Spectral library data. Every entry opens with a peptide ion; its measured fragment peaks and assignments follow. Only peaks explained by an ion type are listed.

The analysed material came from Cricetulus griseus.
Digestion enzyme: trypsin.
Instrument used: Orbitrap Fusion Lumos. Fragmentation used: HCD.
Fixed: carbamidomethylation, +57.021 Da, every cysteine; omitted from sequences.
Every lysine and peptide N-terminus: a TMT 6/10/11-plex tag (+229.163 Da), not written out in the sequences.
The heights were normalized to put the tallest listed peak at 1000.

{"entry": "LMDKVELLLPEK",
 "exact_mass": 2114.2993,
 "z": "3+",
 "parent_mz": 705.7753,
 "moz": [227.103, 230.171, 301.690, 315.260, 343.255, 376.277, 473.794, 505.320, 523.329, 586.377, 587.850, 589.323, 602.372, 644.393, 700.935, 715.457, 757.477, 764.001, 828.541, 887.036, 887.535, 941.626, 1045.649, 1070.668, 1174.693, 1287.777, 1372.873, 1400.860, 1513.946],
 "rel_int": [39, 645, 68, 79, 133, 379, 101, 111, 94, 31, 695, 265, 1000, 548, 449, 247, 149, 96, 104, 39, 46, 57, 35, 47, 96, 87, 32, 87, 45],
 "ion": ["int PE", "tag ion", "y3²⁺", "a1", "b1", "y1", "b4²⁺", "y2", "b5²⁺", "int KVE", "b6²⁺", "b3", "y3", "b7²⁺", "b8²⁺", "y4", "b9²⁺", "y9²⁺", "y5", "y11²⁺", "y11²⁺ M+1", "y6", "b5", "y7", "b6", "b7", "a8", "b8", "b9"]}
Certainty: 0.99

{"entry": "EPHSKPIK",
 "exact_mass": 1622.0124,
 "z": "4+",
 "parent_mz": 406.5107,
 "moz": [230.170, 297.166, 331.218, 331.677, 340.682, 359.213, 376.276, 456.265, 472.339, 489.360, 515.855, 586.413, 593.325],
 "rel_int": [1000, 95, 162, 26, 30, 414, 384, 263, 65, 143, 128, 300, 28],
 "ion": ["tag ion", "b3²⁺", "a1", "b4-H2O²⁺", "b4²⁺", "b1", "y1", "b2", "y4²⁺", "y2", "y5²⁺", "y3", "b3"]}
Certainty: 0.99

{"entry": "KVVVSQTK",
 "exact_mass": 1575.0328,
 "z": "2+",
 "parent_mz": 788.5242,
 "moz": [230.170, 376.276, 442.820, 477.323, 486.335, 550.366, 559.433, 587.428, 605.382, 658.502, 674.403, 686.497, 692.414, 757.569, 779.518, 785.565, 791.482, 856.638, 884.633, 890.550, 943.671, 971.665, 989.620, 1071.728, 1081.713, 1099.723, 1172.770, 1200.771],
 "rel_int": [1000, 305, 53, 261, 49, 61, 187, 697, 101, 167, 39, 451, 452, 121, 152, 543, 263, 93, 553, 325, 54, 172, 388, 60, 74, 213, 37, 132],
 "ion": ["tag ion", "y1", "b4²⁺", "y2", "b5²⁺", "b6²⁺", "a1", "b1", "y3", "a2", "y4-H2O", "b2", "y4", "a3", "p-H2O²⁺", "b3", "y5", "a4", "b4", "y6", "a5", "b5", "y7", "a6", "b6-H2O", "b6", "a7", "b7"]}
Certainty: 0.99